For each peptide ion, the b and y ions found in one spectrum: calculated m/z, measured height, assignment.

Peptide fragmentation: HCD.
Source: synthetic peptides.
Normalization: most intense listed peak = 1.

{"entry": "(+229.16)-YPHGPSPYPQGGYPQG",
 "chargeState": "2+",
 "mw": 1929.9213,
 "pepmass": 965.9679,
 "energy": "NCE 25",
 "productMz": [301.151,393.234,464.214,564.787,578.257,627.345,677.343,684.367,705.854,734.365,781.419,803.368,815.896,864.423,868.451,928.452,1063.484,1128.568,1304.591,1353.679,1467.722,1538.702,1630.785],
 "rel_int": [1.000,0.120,0.070,0.060,0.040,0.150,0.060,0.060,0.060,0.150,0.020,0.270,0.620,0.030,0.090,0.130,0.050,0.240,0.030,0.050,0.020,0.040,0.160],
 "label": ["y3","b1","y4","b8++","y6","b3","b10++","b4","b11++","b12++","b5","y8","b13++","b14++","b6","b15++","y10","b8","y13","b10","b12","y15","b13"]}

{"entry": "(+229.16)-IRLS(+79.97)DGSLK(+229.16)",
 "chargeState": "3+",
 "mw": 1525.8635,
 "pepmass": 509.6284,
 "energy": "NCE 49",
 "productMz": [250.181,343.254,376.276,489.360,499.355,576.392,633.413,748.440],
 "rel_int": [0.440,0.300,1.000,0.240,0.080,0.090,0.180,0.020],
 "label": ["b2++","b1","y1","y2","b2","y3","y4","y5"]}

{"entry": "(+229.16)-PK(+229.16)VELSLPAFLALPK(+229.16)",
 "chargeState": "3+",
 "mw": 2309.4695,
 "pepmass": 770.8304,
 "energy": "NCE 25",
 "productMz": [376.276,456.800,473.328,513.342,543.350,556.858,586.413,599.892,613.400,657.450,661.926,697.445,770.979,814.005,827.521,863.039,917.602,919.581,988.639,1085.692,1112.708,1225.792],
 "rel_int": [0.041,0.020,1.000,0.041,0.163,0.082,0.245,0.020,0.612,0.347,0.041,0.224,0.286,0.020,0.490,0.898,0.082,0.592,0.020,0.286,0.020,0.184],
 "label": ["y1","b4++","y2","b5++","y8++","b6++","y3","y9++","b7++","y4","b8++","b9++","b10++","y13++","b11++","b12++","y6","b13++","y7","y8","b6","b7"]}

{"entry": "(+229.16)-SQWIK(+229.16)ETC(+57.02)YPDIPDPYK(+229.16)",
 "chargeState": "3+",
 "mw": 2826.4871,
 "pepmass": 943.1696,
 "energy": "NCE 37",
 "productMz": [317.202,318.700,376.276,424.739,445.261,481.281,539.339,551.345,615.866,631.340,636.392,666.390,744.424,746.405,751.419,827.937,848.472,876.463,933.977,961.556,990.519,1096.559,1101.682,1173.635,1230.725,1336.699],
 "rel_int": [0.060,0.050,0.250,0.010,0.070,0.020,0.060,0.040,0.100,0.090,1.000,0.080,0.070,0.210,0.050,0.120,0.230,0.020,0.430,0.060,0.030,0.030,0.020,0.050,0.020,0.020],
 "label": ["b1","y3++","y1","y5++","b2","y6++","y2","b5++","b6++","b3","y3","b7++","b4","b8++","y4","b9++","y5","b10++","b11++","y6","b12++","b14++","b5","y8","b6","y9"]}

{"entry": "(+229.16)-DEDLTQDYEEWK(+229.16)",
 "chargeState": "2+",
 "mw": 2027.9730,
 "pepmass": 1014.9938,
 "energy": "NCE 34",
 "productMz": [345.197,376.276,474.240,562.355,589.267,691.398,702.351,803.398,820.440,931.457,983.504,1046.484,1098.531,1209.547,1226.589,1327.637,1338.590,1440.721,1467.632],
 "rel_int": [0.250,0.500,0.180,0.430,1.000,0.260,0.250,0.250,0.140,0.120,0.520,0.580,0.190,0.180,0.090,0.130,0.130,0.210,0.320],
 "label": ["b1","y1","b2","y2","b3","y3","b4","b5","y4","b6","y5","b7","y6","b8","y7","y8","b9","y9","b10"]}

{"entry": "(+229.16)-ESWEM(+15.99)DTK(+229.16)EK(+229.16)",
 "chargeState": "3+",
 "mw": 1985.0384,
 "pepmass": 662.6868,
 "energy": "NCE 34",
 "productMz": [359.213,376.276,431.792,446.245,482.316,505.318,539.829,613.347,632.324,677.868,761.367,770.908,805.892,814.424,963.624,1023.429],
 "rel_int": [0.160,0.100,0.110,0.070,1.000,0.040,0.060,0.090,0.070,0.030,0.080,0.010,0.030,0.050,0.010,0.070],
 "label": ["b1","y1","y3++","b2","y4++","y2","y5++","y6++","b3","y7++","b4","y8++","b9++","y9++","y4","b6"]}

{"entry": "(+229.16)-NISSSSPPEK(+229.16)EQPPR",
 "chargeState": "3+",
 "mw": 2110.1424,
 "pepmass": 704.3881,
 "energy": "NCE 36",
 "productMz": [175.119,272.172,344.213,369.224,457.297,492.295,497.283,544.329,605.343,626.326,631.361,653.869,697.385,718.393,740.901,743.419,784.418,805.425,807.941,827.934,871.970,884.476,969.023,983.584,1112.626,1128.573,1209.679,1306.732,1393.764,1480.796,1567.828,1654.860],
 "rel_int": [0.235,0.088,0.676,0.529,0.412,0.382,0.559,0.235,0.118,0.118,0.206,1.000,0.147,0.353,0.088,0.177,0.177,0.765,0.529,0.529,0.618,0.294,0.265,0.088,0.059,0.118,0.294,0.294,0.059,0.029,0.059,0.059],
 "label": ["y1","y2","b1","y3","b2","y6++","y4","b3","y8++","y5","b4","y9++","y10++","b5","y11++","b10++","y12++","b6","b11++","y13++","b12++","y14++","b14++","y6","y7","b9","y8","y9","y10","y11","y12","y13"]}

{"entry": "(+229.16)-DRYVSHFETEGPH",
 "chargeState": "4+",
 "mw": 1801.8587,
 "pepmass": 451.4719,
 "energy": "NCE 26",
 "productMz": [156.077,251.153,253.130,270.624,310.151,329.845,345.197,378.868,408.680,421.882,425.735,439.194,455.565,486.897,494.264,498.579,517.586,540.241,549.937,567.798,632.320,669.284,682.843,747.365,775.875,816.352],
 "rel_int": [0.320,0.020,0.070,0.020,0.130,0.090,0.030,0.070,0.060,0.350,0.060,0.070,0.090,0.030,1.000,0.050,0.130,0.330,0.020,0.070,0.070,0.130,0.020,0.010,0.100,0.020],
 "label": ["y1","b2++","y2","y5++","y3","b6+++","b1","b7+++","y7++","b8+++","b5++","y4","b9+++","y12+++","b6++","b10+++","b11+++","y5","b12+++","b7++","b8++","y6","b9++","b10++","b11++","y7"]}

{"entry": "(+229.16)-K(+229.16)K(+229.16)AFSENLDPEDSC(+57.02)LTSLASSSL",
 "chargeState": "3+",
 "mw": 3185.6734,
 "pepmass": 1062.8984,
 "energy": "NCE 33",
 "productMz": [132.102,219.134,306.166,393.198,464.235,472.847,508.365,577.319,581.899,587.428,625.415,689.937,746.958,765.399,803.500,861.014,974.061,1031.575,1075.091,1155.106,1211.648,1262.172,1305.688,1362.230,1397.749,1721.020],
 "rel_int": [0.020,0.090,0.030,0.020,0.030,0.010,0.010,0.010,0.020,0.020,0.010,0.050,0.070,0.020,0.090,1.000,0.080,0.180,0.080,0.120,0.070,0.020,0.030,0.010,0.010,0.020],
 "label": ["y1","y2","y3","y4","y5","b2++","b3++","y6","b4++","b1","b5++","b6++","b7++","y8","b8++","b9++","b11++","b12++","b13++","b14++","b15++","b16++","b17++","b18++","b19++","b9"]}

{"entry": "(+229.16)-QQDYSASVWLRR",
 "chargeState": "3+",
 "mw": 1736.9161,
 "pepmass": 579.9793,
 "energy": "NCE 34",
 "productMz": [175.119,315.695,331.220,358.229,365.230,408.746,444.264,444.304,486.287,487.780,569.312,601.314,626.825,630.383,690.855,729.452,764.378,782.409,816.484,851.410,887.521,922.447,1009.479,1108.547],
 "rel_int": [0.420,0.070,0.030,0.110,0.070,0.070,0.040,0.040,0.090,0.070,1.000,0.770,0.050,0.100,0.060,0.020,0.170,0.270,0.050,0.120,0.020,0.080,0.080,0.030],
 "label": ["y1","y4++","y2","b1","y5++","y6++","y7++","y3","b2","y8++","y9++","b3","y10++","y4","y11++","y5","b4","b11++","y6","b5","y7","b6","b7","b8"]}